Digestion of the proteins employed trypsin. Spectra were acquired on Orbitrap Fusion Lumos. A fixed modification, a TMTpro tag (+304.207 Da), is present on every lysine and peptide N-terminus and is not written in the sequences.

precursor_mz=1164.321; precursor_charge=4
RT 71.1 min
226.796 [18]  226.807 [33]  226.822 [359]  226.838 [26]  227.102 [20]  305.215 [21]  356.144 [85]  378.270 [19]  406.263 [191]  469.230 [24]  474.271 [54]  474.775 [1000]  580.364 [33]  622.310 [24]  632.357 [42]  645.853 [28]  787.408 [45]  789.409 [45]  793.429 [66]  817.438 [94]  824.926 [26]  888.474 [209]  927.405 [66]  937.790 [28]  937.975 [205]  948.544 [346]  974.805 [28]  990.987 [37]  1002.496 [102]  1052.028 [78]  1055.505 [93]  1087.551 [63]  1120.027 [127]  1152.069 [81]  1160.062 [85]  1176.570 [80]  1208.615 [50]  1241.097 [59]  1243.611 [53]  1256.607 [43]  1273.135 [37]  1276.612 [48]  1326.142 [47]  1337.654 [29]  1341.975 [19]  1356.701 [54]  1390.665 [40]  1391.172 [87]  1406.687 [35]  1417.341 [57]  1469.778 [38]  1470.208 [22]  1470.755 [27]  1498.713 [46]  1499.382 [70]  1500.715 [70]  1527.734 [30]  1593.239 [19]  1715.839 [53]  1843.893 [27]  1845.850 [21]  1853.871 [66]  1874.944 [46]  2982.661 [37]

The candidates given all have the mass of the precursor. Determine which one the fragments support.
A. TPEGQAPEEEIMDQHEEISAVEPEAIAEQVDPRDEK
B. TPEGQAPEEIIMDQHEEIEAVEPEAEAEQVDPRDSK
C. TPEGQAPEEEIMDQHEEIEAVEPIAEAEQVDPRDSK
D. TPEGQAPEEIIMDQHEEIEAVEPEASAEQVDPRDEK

D. Matched b and y ions: 10 for A, 32 for B, 7 for C and 37 for D.

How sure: 0.99
Interpreted peaks: 227.102 PE internal; 305.215 whole tag; 356.144 PEE internal; 378.270 a1; 406.263 b1; 469.230 PEEI internal; 474.775 y5++; 580.364 y2; 632.357 b3; 645.853 y8++; 789.409 y11++; 817.438 b5; 824.926 y12++; 888.474 b6; 937.790 y22+++; 937.975 y14++; 948.544 y5; 990.987 b15++; 1002.496 y15++; 1052.028 y16++; 1055.505 b16++; 1087.551 y17++; 1120.027 b17++; 1152.069 y18++; 1160.062 prec-NH3++++; 1176.570 b18++; 1208.615 y19++; 1241.097 b19++; 1243.611 b9; 1273.135 y20++; 1276.612 b20++; 1326.142 b21++; 1337.654 y21++; 1356.701 b10; 1390.665 b22++; 1391.172 b22++ M+1; 1469.778 b11; 1470.208 y23++; 1527.734 y24++; 1593.239 y25++; 1715.839 b13; 1843.893 b14; 1853.871 b31++; 1874.944 y14